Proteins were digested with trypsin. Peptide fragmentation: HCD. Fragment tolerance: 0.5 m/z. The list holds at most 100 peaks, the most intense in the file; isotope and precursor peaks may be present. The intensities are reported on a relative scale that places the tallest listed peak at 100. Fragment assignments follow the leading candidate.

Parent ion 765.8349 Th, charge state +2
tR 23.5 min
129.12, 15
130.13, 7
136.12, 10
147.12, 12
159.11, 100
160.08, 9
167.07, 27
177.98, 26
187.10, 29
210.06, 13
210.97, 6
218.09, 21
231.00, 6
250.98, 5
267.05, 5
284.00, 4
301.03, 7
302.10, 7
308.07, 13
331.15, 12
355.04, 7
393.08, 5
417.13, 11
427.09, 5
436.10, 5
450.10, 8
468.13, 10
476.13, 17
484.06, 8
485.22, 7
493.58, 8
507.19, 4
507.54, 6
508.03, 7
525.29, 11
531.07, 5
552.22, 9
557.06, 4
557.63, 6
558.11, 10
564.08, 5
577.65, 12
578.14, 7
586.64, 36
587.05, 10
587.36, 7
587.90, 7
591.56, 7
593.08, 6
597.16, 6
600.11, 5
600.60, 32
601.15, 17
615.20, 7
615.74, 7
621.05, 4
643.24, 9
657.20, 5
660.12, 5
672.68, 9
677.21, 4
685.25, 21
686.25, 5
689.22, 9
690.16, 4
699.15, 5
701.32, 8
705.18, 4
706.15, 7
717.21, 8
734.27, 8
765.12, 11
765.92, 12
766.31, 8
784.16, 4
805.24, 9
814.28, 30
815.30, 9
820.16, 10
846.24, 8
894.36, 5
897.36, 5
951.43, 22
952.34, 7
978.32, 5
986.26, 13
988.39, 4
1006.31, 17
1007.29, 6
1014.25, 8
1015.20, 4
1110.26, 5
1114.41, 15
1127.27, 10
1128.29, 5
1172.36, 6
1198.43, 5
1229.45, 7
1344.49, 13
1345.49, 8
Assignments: 147.12 = y1, 218.09 = y2, 331.15 = y3, 525.29 = y4, 685.25 = y5, 814.28 = y6, 951.43 = y7, 476.13 = y7^2, 1114.41 = y8, 1229.45 = y9, 615.20 = y9^2, 1344.49 = y10, 672.68 = y10^2, 187.10 = b2, 302.10 = b3, 417.13 = b4, 717.21 = b6, 846.24 = b7, 1006.31 = b8, 600.60 = b9^2, 129.12 = y1-H2O, 507.19 = y4-H2O, 284.00 = b3-H2O, 699.15 = b6-H2O, 988.39 = b8-H2O, 159.11 = a2, 552.22 = a5, 689.22 = a6, 978.32 = a8, 1172.36 = a9, 136.12 = immonium Y, 686.25 = y5 iso1, 815.30 = y6 iso1, 952.34 = y7 iso1, 1007.29 = b8 iso1, 1345.49 = y10 iso1
Hits:
1. SVDDYHEC[+57.0215]H[+57.0215]LAK (prob. 0.90)
Mass error: -1.1 ppm; Intensity explained: 49%; Bonds covered: 10 of 11; Residues whose order the peaks leave open: S1-V2